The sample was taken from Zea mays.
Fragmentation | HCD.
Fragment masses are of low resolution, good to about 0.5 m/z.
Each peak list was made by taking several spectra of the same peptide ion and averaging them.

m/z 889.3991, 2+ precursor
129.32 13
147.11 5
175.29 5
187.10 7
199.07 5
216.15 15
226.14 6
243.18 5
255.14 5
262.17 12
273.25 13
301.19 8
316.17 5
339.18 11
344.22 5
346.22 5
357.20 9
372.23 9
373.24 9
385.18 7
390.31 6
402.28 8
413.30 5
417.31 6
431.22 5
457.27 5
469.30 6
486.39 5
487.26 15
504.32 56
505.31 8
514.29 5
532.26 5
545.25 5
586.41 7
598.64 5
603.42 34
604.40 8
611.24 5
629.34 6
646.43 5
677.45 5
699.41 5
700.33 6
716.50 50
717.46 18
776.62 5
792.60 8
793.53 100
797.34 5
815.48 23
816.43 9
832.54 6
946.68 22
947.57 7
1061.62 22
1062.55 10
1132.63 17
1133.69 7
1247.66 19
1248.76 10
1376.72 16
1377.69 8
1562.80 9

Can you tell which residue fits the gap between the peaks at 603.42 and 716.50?
Observed 113.08, residue mass 113.08, matched to leucine or isoleucine (L/I).

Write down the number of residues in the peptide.
Peptide length = 16 residues.

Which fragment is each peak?
ion	m/z
y1	147.11
y2	262.17
y3	390.31
y4	504.32
y5	603.42
y6	716.50
y7	815.48
y8	946.68
y9	1061.62
y10	1132.63
y11	1247.66
y12	1376.72
y14	1562.80
b2	216.15
b3	273.25
b4	402.28
b6	646.43
b8	832.54
y1-H2O	129.32
y3-H2O	372.23
y3-NH3	373.24
y4-H2O	486.39
y4-NH3	487.26
y5-NH3	586.41
b2-NH3	199.07
b3-H2O	255.14
b4-NH3	385.18
b5-NH3	514.29
b6-NH3	629.34
b7-NH3	700.33
y4 13C	505.31
y5 13C	604.40
y7 13C	816.43
y8 13C	947.57
y10 13C	1133.69
y11 13C	1248.76
y12 13C	1377.69

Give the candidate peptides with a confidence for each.
TNGEEDADMVLVNQDK
Confidence: very high

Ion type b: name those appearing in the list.
b2, b3, b4, b6 and b8.

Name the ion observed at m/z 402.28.
The peak at m/z 402.28 belongs to b4, i.e. the first 4 residues (TNGE), charge 1+.

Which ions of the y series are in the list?
y1, y2, y3, y4, y5, y6, y7, y8, y9, y10, y11, y12 and y14.